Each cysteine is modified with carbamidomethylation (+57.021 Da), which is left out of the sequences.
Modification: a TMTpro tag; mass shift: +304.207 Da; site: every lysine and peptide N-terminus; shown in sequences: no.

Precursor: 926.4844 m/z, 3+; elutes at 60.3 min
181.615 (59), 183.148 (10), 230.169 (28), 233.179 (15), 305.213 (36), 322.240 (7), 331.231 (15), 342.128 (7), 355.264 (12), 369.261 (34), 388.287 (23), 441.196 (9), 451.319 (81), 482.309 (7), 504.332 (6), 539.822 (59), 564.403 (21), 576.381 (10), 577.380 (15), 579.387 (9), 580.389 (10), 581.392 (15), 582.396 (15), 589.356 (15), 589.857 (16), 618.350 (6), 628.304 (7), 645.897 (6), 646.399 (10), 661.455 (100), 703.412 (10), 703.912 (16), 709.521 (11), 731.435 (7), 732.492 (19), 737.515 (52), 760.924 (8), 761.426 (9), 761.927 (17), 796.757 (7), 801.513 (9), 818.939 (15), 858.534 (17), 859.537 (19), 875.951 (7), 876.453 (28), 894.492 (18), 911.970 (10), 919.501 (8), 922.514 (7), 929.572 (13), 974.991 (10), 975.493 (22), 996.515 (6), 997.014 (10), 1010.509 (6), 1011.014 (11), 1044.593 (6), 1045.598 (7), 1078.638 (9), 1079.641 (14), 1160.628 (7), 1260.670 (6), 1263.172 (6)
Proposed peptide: KPEDVLDDDDAGS(+79.97)APLK (confidence 99%)
Monoisotopic mass: 2776.4354 Da; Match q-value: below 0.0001; From protein: Basigin (BSG, P35613); Location: 350-366; Organism: Homo sapiens
Fragment ions:
y3	661.455
y1	451.319
b4++	539.822
b1	737.515
tag ion	305.213
b1++	369.261
y2	564.403
y4	732.492
y6-H3PO4	858.534
b5++ isotope	589.857
b7++ isotope	703.912
b5++	589.356
y3++	331.231
y7-H3PO4	929.572
a1	709.521
b7++	703.412
PEDV internal	441.196
b8++ isotope	761.426
b4	1078.638
y5-H3PO4	801.513
b8++	760.924
PED internal	342.128
b10++	875.951
y8-H3PO4 isotope	1045.598
b3++	482.309
y8-H3PO4	1044.593
b6++	645.897

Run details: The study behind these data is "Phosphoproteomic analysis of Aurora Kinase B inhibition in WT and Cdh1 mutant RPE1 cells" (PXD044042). Sample origin: Homo sapiens. Cleavage enzyme: trypsin. For these measurements the instrument was Orbitrap Eclipse and fragmentation was done by HCD.